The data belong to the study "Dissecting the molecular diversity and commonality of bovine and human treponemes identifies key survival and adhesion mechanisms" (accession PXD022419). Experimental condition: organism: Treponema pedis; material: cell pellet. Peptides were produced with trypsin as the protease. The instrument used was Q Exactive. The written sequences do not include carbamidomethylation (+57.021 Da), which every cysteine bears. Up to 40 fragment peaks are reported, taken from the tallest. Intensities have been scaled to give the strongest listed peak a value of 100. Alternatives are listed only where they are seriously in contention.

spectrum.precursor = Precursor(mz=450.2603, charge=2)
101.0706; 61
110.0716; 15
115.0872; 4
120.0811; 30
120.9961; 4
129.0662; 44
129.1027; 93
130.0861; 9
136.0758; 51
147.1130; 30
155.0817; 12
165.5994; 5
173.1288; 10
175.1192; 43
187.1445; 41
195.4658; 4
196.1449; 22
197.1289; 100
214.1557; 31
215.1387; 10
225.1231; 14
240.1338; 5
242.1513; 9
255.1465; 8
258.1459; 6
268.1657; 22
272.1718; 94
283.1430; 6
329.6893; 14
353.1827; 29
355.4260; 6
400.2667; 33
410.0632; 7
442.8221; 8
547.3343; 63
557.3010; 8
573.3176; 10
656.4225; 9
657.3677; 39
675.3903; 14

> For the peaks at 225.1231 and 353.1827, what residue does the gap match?
A difference of 128.0596 is observed; it matches glutamine (Q), residue mass 128.0586.

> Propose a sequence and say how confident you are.
[-17.0265]-QIQFKPR - 99%

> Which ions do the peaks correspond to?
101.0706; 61 Imm-Q
110.0716; 15 n/a
115.0872; 4 n/a
120.0811; 30 Imm-F
120.9961; 4 n/a
129.0662; 44 n/a
129.1027; 93 n/a
130.0861; 9 n/a
136.0758; 51 n/a
147.1130; 30 n/a
155.0817; 12 n/a
165.5994; 5 n/a
173.1288; 10 n/a
175.1192; 43 y1
187.1445; 41 n/a
195.4658; 4 n/a
196.1449; 22 n/a
197.1289; 100 a2
214.1557; 31 int(IQ-CO)
215.1387; 10 n/a
225.1231; 14 b2
240.1338; 5 n/a
242.1513; 9 int(IQ)
255.1465; 8 y2-NH3
258.1459; 6 n/a
268.1657; 22 n/a
272.1718; 94 y2
283.1430; 6 n/a
329.6893; 14 y5-NH3++
353.1827; 29 b3
355.4260; 6 n/a
400.2667; 33 y3
410.0632; 7 n/a
442.8221; 8 n/a
547.3343; 63 y4
557.3010; 8 n/a
573.3176; 10 n/a
656.4225; 9 n/a
657.3677; 39 n/a
675.3903; 14 y5

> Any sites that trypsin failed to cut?
Missed cleavages: none.

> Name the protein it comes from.
Chaperone protein HtpG (htpG, S6A2X0, Treponema pedis), residues 46 to 52.

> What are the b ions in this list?
b2 and b3.